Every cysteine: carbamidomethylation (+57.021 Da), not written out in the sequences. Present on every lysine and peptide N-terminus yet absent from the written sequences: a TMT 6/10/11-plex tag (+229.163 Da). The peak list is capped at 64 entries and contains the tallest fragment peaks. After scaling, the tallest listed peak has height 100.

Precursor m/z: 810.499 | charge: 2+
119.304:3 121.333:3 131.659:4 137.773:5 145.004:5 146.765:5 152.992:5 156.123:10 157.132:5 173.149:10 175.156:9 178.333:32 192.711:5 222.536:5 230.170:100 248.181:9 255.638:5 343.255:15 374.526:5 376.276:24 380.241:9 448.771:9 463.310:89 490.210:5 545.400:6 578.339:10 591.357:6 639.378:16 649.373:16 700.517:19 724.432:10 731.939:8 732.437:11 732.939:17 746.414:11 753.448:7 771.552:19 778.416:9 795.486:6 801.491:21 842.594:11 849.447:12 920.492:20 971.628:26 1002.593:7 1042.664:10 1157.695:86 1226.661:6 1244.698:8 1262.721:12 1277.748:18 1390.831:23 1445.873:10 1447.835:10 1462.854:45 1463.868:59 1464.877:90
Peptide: LKAAEADSK (confidence 99%)
Elemental formula: C63[13C]12H129N14[15N]3O21; Cleavages seen: 8 of 8; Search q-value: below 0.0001; Source protein: Metastasis-associated protein MTA2 (MTA2, O94776); Protein positions: 322-330
Labelled peaks: 230.17 [whole tag]; 343.26 [b1]; 376.28 [y1]; 463.31 [y2]; 578.34 [y3]; 639.38 [y8++]; 649.37 [y4]; 700.52 [b2]; 771.55 [b3]; 778.42 [y5]; 801.49 [parent-H2O++]; 842.59 [b4]; 849.45 [y6]; 920.49 [y7]; 971.63 [b5]; 1042.66 [b6]; 1157.70 [b7]; 1277.75 [y8]

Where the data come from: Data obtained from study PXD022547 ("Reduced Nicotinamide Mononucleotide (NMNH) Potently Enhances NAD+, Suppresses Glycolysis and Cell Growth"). This one is from Homo sapiens. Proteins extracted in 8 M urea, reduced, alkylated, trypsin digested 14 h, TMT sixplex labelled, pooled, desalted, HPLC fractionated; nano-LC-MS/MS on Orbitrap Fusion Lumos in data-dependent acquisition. Sample conditions: material: cultured cells. The digest was prepared with trypsin. Acquired on Orbitrap Fusion Lumos with HCD.